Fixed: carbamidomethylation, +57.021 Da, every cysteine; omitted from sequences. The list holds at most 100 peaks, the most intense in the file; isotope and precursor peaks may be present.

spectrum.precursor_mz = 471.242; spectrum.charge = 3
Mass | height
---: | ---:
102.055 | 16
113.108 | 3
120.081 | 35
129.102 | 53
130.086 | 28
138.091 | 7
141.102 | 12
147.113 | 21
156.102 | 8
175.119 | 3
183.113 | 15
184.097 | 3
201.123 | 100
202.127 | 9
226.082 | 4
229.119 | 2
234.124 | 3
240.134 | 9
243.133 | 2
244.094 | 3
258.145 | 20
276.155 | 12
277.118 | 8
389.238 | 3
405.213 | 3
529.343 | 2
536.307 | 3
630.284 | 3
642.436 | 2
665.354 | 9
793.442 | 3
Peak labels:
102.055	imm E
120.081	imm F
129.102	y1-H2O
130.086	y1-NH3
147.113	y1
201.123	a2
202.127	a2 M+1
226.082	int(EN-H2O)
229.119	b2
243.133	int(LE)
244.094	int(EN)
258.145	y2-H2O
276.155	y2
277.118	int(EF)
389.238	y3
405.213	int(FKE)
536.307	y4
665.354	y5
793.442	y6
Assignment: DLENFKEFIEK (99%)
Modifications: none
Backbone bonds with an ion: 7 of 10
Residues the ladder does not order: D1-L2, E3-F5

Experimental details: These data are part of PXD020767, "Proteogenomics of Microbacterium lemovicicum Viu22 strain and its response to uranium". Taxon: Microbacterium sp. LEw-1055. Experimental condition: strain: Viu22. The proteins had been digested by trypsin. Tandem mass spectra were obtained on Q Exactive HF.